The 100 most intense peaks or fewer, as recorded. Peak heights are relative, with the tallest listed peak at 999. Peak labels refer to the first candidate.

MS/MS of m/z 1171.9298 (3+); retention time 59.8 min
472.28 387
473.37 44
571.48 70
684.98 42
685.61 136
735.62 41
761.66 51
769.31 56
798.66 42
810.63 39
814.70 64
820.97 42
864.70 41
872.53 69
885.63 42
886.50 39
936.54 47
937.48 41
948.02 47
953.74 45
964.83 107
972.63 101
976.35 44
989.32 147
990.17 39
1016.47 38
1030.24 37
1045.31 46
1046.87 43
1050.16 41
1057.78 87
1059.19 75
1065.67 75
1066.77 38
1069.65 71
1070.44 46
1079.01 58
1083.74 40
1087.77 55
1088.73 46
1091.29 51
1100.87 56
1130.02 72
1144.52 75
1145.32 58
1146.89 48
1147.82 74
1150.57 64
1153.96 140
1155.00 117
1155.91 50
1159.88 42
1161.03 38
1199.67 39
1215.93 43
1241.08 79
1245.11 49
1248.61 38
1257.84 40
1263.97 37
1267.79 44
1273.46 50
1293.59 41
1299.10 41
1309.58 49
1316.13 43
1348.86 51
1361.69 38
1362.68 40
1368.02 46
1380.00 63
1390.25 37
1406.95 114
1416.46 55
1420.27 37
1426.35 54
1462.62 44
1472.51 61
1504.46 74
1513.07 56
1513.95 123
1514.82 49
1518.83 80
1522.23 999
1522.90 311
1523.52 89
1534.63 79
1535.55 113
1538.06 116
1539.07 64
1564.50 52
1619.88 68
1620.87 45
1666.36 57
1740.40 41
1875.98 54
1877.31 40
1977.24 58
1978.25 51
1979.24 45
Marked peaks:
472.28 → y4
571.48 → y5 +V
685.61 → y6 +N
798.66 → y7 +I
885.63 → y8 +S
972.63 → y9 +S
1538.06 → y14
964.83 → b9
1065.67 → b10 +T
1619.88 → b14
1875.98 → b17 +GAQ
1977.24 → b18 +T
989.32 → b18^2+
1472.51 → b27^2+
1522.23 → b28^2+ +V
1146.89 → b11-H2O
1147.82 → b11-NH3
473.37 → y4 13C
1066.77 → b10 13C
1539.07 → y14 13C
1620.87 → b14 13C
1978.25 → b18 13C
Assignment: (+26)-ANPSLLDKVTVEYYGAQTPLNQLSSINVPEAR (0.35)

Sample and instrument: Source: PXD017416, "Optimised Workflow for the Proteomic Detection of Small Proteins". The sample was taken from Bacillus subtilis subsp. subtilis str. 168. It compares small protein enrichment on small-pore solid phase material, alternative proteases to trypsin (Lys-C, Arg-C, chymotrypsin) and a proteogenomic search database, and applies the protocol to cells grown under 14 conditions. Experimental condition: strain: 168 trp+; material: cells (intracellular proteins); extract: Arg-C digest; method: LTQ Orbitrap Elite, CID. Digest: trypsin. Note that fragmentation was by CID. Fragment m/z values are accurate only to about 0.5.